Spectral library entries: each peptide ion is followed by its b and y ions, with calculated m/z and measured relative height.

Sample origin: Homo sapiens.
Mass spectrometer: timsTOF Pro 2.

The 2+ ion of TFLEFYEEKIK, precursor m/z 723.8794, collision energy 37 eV
[249.12,100] b2
[362.21,62] b3
[491.25,72] b4
[517.33,54] y4
[638.32,12] b5
[646.38,44] y5
[801.38,65] b6
[809.44,82] y6
[930.42,51] b7
[956.51,91] y7
[1085.55,81] y8
[1198.64,71] y9
[1300.65,53] b10

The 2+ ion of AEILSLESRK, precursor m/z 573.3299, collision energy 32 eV
[201.09,29] b2
[314.17,15] b3
[390.25,10] y3
[427.26,13] b4
[514.29,13] b5
[519.29,36] y4
[632.37,14] y5
[719.40,100] y6
[832.49,52] y7
[945.57,19] y8

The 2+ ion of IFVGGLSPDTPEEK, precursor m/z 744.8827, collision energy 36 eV
[261.16,55] b2
[276.16,25] y2
[360.23,10] b3
[405.20,24] y3
[417.25,28] b4
[474.27,62] b5
[502.25,29] y4
[587.36,22] b6
[603.30,44] y5
[674.39,38] b7
[718.33,12] y6
[815.38,73] y7
[886.47,11] b9
[902.41,62] y8
[987.51,19] b10
[1015.49,19] y9
[1072.52,12] y10
[1129.54,100] y11
[1213.61,20] b12
[1228.61,47] y12
[1342.65,12] b13

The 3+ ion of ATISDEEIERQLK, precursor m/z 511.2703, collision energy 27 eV
[388.26,18] y3
[458.27,58] y7^2+
[522.79,49] y8^2+
[544.36,32] y4
[580.30,52] y9^2+
[623.82,100] y10^2+
[673.40,39] y5
[680.36,68] y11^2+
[730.88,28] y12^2+
[746.32,20] b7
[786.48,25] y6
[915.53,20] y7
[1246.63,24] y10

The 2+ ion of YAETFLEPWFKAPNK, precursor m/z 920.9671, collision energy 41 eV
[261.16,32] y2
[358.21,100] y3
[429.25,37] y4
[465.20,51] b4
[557.34,37] y5
[612.27,47] b5
[704.41,54] y6
[725.35,93] b6
[854.39,56] b7
[890.49,37] y7
[951.45,94] b8
[987.54,59] y8
[1116.58,35] y9
[1137.53,30] b9
[1229.67,52] y10
[1284.59,39] b10
[1376.74,37] y11
[1483.73,46] b12

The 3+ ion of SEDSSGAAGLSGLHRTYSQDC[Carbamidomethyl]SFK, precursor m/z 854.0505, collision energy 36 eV
[541.24,45] y4
[563.19,43] b6
[799.87,61] y13^2+
[928.44,45] y16^2+
[963.96,76] y17^2+
[999.48,79] y18^2+
[1027.99,92] y19^2+
[1034.42,57] y8
[1071.51,75] y20^2+
[1090.47,69] b21^2+
[1115.02,72] y21^2+
[1172.53,100] y22^2+
[1207.52,64] b23^2+